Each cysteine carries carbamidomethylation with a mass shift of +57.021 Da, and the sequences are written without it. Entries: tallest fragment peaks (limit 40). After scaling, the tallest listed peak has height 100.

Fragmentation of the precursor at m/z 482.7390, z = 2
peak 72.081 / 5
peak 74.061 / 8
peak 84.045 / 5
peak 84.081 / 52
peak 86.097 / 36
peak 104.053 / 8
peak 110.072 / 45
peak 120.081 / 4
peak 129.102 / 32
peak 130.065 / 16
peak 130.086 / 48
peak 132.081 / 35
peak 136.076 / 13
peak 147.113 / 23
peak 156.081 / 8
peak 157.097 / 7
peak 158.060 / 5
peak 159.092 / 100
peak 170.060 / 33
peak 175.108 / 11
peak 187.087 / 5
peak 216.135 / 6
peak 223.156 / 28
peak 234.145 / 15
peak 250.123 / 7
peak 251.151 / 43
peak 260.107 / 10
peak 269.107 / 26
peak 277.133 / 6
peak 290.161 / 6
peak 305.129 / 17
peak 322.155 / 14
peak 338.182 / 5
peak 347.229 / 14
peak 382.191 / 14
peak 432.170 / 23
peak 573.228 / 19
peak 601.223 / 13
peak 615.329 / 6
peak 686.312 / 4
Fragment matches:
84.081  immonium K-17
86.097  immonium L/I
104.053  immonium M
110.072  immonium H
129.102  y1-18
130.086  y1-17
136.076  immonium Y
147.113  y1
159.092  immonium W
216.135  y2-18
223.156  int HL-28
234.145  y2
251.151  int HL
269.107  int MH
322.155  a2
338.182  int HLS
347.229  y3
382.191  int MHL
432.170  int YMH
615.329  y5
Suggested sequence: WYMHLSK
Conf.: good
Modified residues: none | Precursor error: -0.2 ppm | Share of listed intensity explained: 71% | Backbone bonds with an ion: 4 of 6 | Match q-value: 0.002 | Observed mass: 963.463 Da | Order not fixed by the main ion series: W1-Y2, M3-H4

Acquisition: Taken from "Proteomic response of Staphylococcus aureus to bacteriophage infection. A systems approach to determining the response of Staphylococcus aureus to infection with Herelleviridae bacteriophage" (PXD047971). The sample is from Staphylococcus aureus. The study asks how a phage-resistant clinical Staphylococcus aureus strain of sequence type 239 responds to infection with a Herelleviridae phage. Exponential cultures were either infected with phage vB_SauM-515A1 at MOI 10 or left uninfected for 30 min, in three biological replicates, and analysed by proteomics alongside transcriptomics. Cells were lysed with lysostaphin and deoxycholate, reduced with TCEP, alkylated with chloroacetamide, precipitated with chloroform-methanol, digested with trypsin and desalted on C18. Analysis was by nanoLC reversed-phase C18 on a Q Exactive HF-X with nano-ESI. Experimental condition: strain: SA191REV (sequence type 239); material: cells; medium: LB. Cleavage enzyme: trypsin.